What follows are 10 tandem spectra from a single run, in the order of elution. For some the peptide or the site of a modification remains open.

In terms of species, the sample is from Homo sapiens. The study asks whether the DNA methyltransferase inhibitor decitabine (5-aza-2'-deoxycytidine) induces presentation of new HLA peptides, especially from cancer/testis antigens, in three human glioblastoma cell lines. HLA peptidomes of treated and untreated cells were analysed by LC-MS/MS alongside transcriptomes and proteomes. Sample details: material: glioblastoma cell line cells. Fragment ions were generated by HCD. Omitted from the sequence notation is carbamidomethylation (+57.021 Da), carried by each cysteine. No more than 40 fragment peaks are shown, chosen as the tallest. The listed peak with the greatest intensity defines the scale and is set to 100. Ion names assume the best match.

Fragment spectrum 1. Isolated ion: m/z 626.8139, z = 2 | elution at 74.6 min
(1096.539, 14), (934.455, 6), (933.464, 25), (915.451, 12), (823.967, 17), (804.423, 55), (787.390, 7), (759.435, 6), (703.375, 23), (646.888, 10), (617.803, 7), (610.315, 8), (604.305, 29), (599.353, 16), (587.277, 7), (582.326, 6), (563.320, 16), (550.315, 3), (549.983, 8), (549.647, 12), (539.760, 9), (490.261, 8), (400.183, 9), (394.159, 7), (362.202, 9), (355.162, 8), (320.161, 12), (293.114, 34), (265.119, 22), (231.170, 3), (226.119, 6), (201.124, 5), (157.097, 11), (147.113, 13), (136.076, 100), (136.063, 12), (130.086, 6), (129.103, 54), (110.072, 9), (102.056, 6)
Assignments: {"E immonium": 102.056, "a2": 129.103, "y1-NH3": 130.086, "Y immonium": 136.076, "y1": 147.113, "b2": 157.097, "internal-TV": 201.124, "internal-YE-CO": 265.119, "internal-YE": 293.114, "b3": 320.161, "y3": 362.202, "internal-YET": 394.159, "y4": 490.261, "y9-H2O++": 539.760, "y5-NH3": 587.277, "y5": 604.305, "p-H2O++": 617.803, "y6": 703.375, "y7-NH3": 787.390, "y7": 804.423, "y8-H2O": 915.451, "y8": 933.464}
Possible sequences:
1) GVYETVNQNTK - 99%
Modifications: none | Elemental formula: C53H85N15O20 | Taxon: Homo sapiens

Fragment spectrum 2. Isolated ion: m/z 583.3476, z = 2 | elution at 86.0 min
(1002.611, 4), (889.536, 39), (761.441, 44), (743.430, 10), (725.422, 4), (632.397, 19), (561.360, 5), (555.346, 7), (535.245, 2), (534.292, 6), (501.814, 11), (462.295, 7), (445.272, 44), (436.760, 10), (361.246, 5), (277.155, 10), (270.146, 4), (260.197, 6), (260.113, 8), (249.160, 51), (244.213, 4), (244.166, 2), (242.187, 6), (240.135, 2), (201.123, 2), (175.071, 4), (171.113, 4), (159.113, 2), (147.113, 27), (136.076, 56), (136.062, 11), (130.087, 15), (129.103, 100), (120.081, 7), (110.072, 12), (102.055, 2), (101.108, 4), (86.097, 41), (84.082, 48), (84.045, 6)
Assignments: {"E-H2O immonium": 84.045, "K-NH3 immonium": 84.082, "L/I immonium": 86.097, "K immonium": 101.108, "E immonium": 102.055, "y1-H2O": 129.103, "y1-NH3": 130.087, "Y immonium": 136.076, "y1": 147.113, "internal-AV": 171.113, "internal-VT": 201.123, "y2-H2O": 242.187, "a2": 249.160, "y2": 260.197, "b2": 277.155, "y3": 361.246, "y8-NH3++": 436.760, "y8++": 445.272, "y4": 462.295, "y9++": 501.814, "b4": 534.292, "y5": 561.360, "y6": 632.397, "y7-H2O": 743.430, "y7": 761.441, "y8": 889.536}
Possible sequences:
1) YLKEAVTTLK - 99%
Modifications: none | Elemental formula: C54H92N12O16 | Taxon: Homo sapiens

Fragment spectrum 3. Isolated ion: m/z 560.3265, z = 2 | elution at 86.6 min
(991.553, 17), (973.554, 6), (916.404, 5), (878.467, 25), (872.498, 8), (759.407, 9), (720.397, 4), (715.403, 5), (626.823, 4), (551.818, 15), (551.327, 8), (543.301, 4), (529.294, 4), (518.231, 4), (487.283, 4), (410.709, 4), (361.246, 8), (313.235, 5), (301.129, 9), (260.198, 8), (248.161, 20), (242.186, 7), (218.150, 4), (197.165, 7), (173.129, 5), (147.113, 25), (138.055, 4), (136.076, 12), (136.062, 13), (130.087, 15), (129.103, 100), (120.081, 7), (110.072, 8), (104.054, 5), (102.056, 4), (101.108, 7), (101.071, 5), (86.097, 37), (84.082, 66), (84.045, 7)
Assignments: {"E-H2O immonium": 84.045, "K-NH3 immonium": 84.082, "L/I immonium": 86.097, "a1": 101.108, "E immonium": 102.056, "M immonium": 104.054, "y1-H2O": 129.103, "y1-NH3": 130.087, "y1": 147.113, "b2": 242.186, "y2": 248.161, "y3": 361.246, "b5": 529.294, "p-H2O++": 551.327, "p-NH3++": 551.818, "y6": 720.397, "b7": 759.407, "b8": 872.498, "y8": 878.467, "y9": 991.553}
Possible sequences:
1) KLGTEMVITK - 99%
Modifications: none | Elemental formula: C49H90N12O15S | Taxon: Homo sapiens

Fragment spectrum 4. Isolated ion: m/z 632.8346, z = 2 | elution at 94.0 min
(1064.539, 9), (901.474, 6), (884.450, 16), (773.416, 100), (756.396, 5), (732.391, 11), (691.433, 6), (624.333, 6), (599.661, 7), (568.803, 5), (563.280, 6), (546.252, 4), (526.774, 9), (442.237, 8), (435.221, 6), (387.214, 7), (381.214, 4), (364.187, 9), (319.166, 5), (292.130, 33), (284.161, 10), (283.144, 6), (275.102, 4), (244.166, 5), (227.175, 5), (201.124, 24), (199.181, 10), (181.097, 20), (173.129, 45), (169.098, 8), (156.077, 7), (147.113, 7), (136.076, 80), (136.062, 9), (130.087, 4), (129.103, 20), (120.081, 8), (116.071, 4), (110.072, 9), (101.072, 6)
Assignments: {"Q immonium": 101.072, "y1-H2O": 129.103, "y1-NH3": 130.087, "Y immonium": 136.076, "y1": 147.113, "a2": 173.129, "b2": 201.124, "internal-YQ": 292.130, "b3": 364.187, "y7++": 387.214, "y4": 435.221, "y8-H2O++": 442.237, "y5-NH3": 546.252, "y5": 563.280, "y7-NH3": 756.396, "y7": 773.416, "y8-NH3": 884.450, "y8": 901.474, "y9": 1064.539}
Possible sequences:
1) SLYQPLQNSSK - 99%
Modifications: none | Elemental formula: C55H89N15O19 | Taxon: Homo sapiens

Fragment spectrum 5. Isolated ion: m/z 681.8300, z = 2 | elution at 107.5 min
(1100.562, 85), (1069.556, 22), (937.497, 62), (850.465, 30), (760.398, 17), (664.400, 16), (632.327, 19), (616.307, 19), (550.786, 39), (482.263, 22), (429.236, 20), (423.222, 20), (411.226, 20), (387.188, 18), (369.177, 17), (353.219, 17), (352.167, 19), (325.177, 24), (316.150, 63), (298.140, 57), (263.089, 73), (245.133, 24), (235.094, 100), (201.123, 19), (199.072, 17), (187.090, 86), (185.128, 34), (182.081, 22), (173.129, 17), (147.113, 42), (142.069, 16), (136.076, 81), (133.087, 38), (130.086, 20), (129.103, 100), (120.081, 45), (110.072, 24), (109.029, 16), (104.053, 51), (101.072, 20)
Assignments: {"M immonium": 104.053, "F immonium": 120.081, "y1-H2O": 129.103, "y1-NH3": 130.086, "Y immonium": 136.076, "y1": 147.113, "a2": 235.094, "b2": 263.089, "internal-SGEL": 387.188, "y3": 423.222, "y9++": 550.786, "y10++": 616.307, "y5": 664.400, "y7": 850.465, "y8": 937.497, "y9": 1100.562}
Possible sequences:
1) MMYSGELKFEK - 99%
Modifications: none | Elemental formula: C61H95N13O18S2

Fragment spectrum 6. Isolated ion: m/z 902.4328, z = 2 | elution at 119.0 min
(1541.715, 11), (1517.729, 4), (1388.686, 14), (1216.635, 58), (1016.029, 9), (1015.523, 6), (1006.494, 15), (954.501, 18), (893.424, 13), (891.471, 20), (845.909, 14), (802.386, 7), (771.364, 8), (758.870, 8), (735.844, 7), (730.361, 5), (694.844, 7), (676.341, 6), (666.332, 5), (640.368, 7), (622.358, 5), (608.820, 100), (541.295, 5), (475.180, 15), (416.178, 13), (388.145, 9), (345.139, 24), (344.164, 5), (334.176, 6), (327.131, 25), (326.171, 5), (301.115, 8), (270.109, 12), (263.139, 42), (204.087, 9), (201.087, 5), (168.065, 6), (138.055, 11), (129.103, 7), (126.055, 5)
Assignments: {"b2": 201.087, "y2": 263.139, "b3-H2O": 270.109, "internal-GAGD": 301.115, "internal-DPL": 326.171, "b4-H2O": 327.131, "y3": 334.176, "b4": 345.139, "b5": 416.178, "internal-PLDSK": 541.295, "y11++": 608.820, "y12++": 666.332, "y6": 676.341, "y13++": 694.844, "y14++": 730.361, "b15++": 735.844, "y15++": 758.870, "b16++": 771.364, "y16++": 802.386, "y17++": 845.909, "y8": 891.471, "p-H2O++": 893.424, "y9": 1006.494, "y11": 1216.635, "y13": 1388.686, "b16": 1541.715}
Possible sequences:
1) [+42.0106]-ASSGAGDPLDSKRGEAPF - 99%
Modifications: acetylation on the N-terminus | Elemental formula: C76H118N22O29 | Taxon: Homo sapiens

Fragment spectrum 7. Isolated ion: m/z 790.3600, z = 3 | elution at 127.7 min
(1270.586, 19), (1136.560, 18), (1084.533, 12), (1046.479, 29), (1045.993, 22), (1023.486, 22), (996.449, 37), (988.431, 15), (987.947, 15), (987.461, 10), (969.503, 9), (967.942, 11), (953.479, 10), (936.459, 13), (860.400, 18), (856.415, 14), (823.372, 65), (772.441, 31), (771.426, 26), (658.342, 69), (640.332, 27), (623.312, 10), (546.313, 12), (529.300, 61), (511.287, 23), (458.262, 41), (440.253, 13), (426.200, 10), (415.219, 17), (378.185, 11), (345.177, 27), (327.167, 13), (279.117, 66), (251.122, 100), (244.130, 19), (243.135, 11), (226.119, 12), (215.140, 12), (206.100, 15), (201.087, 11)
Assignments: {"internal-VGS-H2O": 226.119, "y2-H2O": 243.135, "internal-VGS": 244.130, "a2": 251.122, "b2": 279.117, "b3": 378.185, "internal-DLTK": 458.262, "y7": 856.415, "y15++": 860.400, "y17++": 967.942, "y8": 969.503, "y18-H2O++": 987.461, "y18-NH3++": 987.947, "y18++": 996.449, "y19++": 1045.993, "y9": 1084.533, "y11": 1270.586}
Possible sequences:
1) MFVGSQATNYGEDLTKNHDEL - 90%
Modifications: none | Elemental formula: C101H153N27O37S | Taxon: Homo sapiens

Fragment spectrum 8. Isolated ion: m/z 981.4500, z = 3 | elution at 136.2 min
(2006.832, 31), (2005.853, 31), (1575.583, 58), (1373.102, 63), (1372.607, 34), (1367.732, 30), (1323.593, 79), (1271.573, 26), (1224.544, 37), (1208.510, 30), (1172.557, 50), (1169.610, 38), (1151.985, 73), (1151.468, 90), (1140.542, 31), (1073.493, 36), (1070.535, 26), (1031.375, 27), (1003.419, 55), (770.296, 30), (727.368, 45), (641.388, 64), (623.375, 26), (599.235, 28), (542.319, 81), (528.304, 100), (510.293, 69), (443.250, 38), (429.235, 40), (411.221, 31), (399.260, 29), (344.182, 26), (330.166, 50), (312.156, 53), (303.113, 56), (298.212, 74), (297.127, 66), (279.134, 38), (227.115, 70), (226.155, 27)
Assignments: {"internal-PK": 226.155, "y2": 297.127, "b3": 298.212, "internal-GGGM": 303.113, "internal-VTE-H2O": 312.156, "internal-VTE": 330.166, "internal-TEI": 344.182, "b4": 399.260, "internal-VVTE": 429.235, "internal-VTEI": 443.250, "b5-H2O": 510.293, "b5": 528.304, "y6": 599.235, "b6-H2O": 623.375, "b6": 641.388, "y9": 770.296, "y12": 1031.375, "y24++": 1151.468, "b24++": 1172.557, "b28++": 1323.593, "b12": 1367.732, "y28++": 1372.607, "y28++ isotope": 1373.102, "y18": 1575.583}
Possible sequences:
1) VVVTEIPKEEKDPGMGAMGGM[+15.9949]GGGMGGGMF - 75%
2) VVVTEIPKEEKDPGMGAM[+15.9949]GGMGGGMGGGMF - 5%
3) VVVTEIPKEEKDPGM[+15.9949]GAMGGMGGGMGGGMF - 5%
The doubt is over which residue is modified.
Taxon: Homo sapiens

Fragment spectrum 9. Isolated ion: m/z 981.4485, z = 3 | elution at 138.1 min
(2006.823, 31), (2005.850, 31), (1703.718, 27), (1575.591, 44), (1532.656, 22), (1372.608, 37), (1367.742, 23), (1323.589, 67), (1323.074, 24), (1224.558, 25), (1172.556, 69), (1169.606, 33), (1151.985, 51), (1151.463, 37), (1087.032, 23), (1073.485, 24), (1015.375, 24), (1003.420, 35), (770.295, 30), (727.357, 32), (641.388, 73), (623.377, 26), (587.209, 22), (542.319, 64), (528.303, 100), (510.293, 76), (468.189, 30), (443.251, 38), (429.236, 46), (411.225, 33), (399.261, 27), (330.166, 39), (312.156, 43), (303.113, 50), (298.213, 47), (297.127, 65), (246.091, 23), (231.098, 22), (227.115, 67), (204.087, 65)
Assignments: {"internal-TE": 231.098, "internal-GMG": 246.091, "y2": 297.127, "b3": 298.213, "internal-GGMG": 303.113, "internal-VTE-H2O": 312.156, "internal-VTE": 330.166, "b4": 399.261, "internal-VVTE": 429.236, "internal-VTEI": 443.251, "y5": 468.189, "b5-H2O": 510.293, "b5": 528.303, "b6-H2O": 623.377, "b6": 641.388, "y9": 770.295, "y12": 1015.375, "b21++": 1087.032, "y24++": 1151.463, "b24++": 1172.556, "y27++": 1323.074, "b28++": 1323.589, "b12": 1367.742, "y28++": 1372.608, "y18": 1575.591}
Possible sequences:
1) VVVTEIPKEEKDPGMGAM[+15.9949]GGMGGGMGGGMF - 45%
2) VVVTEIPKEEKDPGM[+15.9949]GAMGGMGGGMGGGMF - 40%
3) VVVTEIPKEEKDPGMGAMGGM[+15.9949]GGGMGGGMF - 5%
The doubt is over which residue is modified.
Taxon: Homo sapiens

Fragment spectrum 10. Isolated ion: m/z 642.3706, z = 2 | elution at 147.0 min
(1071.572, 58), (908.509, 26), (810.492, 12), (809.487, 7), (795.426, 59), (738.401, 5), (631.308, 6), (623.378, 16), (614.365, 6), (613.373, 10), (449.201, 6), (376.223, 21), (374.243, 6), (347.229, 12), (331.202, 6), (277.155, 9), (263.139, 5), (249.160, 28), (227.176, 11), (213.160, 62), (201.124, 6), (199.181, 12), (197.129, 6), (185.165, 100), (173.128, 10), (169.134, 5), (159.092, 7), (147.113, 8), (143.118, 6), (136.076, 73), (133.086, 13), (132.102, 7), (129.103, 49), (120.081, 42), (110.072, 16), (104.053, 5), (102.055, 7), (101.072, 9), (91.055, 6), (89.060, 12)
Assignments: {"y1-H2O": 129.103, "Y immonium": 136.076, "y1": 147.113, "internal-TV-CO": 173.128, "a2": 185.165, "internal-TV": 201.124, "b2": 213.160, "internal-YL-CO": 249.160, "internal-VY": 263.139, "internal-YL": 277.155, "y3": 347.229, "b3": 376.223, "internal-YLGD": 449.201, "y5": 623.378, "y6": 738.401, "y7": 795.426, "y8": 908.509, "y9": 1071.572}
Possible sequences:
1) IVYLGDYLTVK - 99%
Modifications: none | Elemental formula: C62H98N12O17 | Taxon: Homo sapiens